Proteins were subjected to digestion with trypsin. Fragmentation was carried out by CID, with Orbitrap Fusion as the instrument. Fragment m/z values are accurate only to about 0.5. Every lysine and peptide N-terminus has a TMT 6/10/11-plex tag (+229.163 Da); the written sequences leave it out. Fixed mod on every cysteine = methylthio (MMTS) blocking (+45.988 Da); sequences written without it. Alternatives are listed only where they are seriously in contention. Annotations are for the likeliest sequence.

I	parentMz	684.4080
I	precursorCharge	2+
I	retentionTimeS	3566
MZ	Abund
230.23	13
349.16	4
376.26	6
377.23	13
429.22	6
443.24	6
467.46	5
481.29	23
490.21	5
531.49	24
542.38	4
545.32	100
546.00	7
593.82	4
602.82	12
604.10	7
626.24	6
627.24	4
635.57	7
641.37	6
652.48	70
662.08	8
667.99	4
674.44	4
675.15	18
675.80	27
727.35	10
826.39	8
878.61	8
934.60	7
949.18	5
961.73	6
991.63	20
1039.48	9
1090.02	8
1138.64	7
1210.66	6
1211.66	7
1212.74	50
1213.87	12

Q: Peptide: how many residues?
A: 7 residues.

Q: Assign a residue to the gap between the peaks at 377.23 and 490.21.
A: Subtraction gives 112.98, which matches the residue mass of leucine or isoleucine (L/I) (113.08).

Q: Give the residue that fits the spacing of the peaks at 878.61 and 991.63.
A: A gap of 113.02 fits leucine or isoleucine (L/I), residue mass 113.08.

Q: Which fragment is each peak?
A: 349.16 a1+; 377.23 b1+; 481.29 b4++; 490.21 b2+; 545.32 b5++; 675.15 precursor-H2O++; 878.61 y5+; 961.73 b4+; 991.63 y6+

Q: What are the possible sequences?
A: FLNKQPY (confidence 98%)

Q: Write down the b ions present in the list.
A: b1, b2, b4 and b5.

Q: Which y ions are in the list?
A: y5 and y6.

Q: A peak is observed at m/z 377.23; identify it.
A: m/z 377.23: b1+, the first residue (F), charge 1+.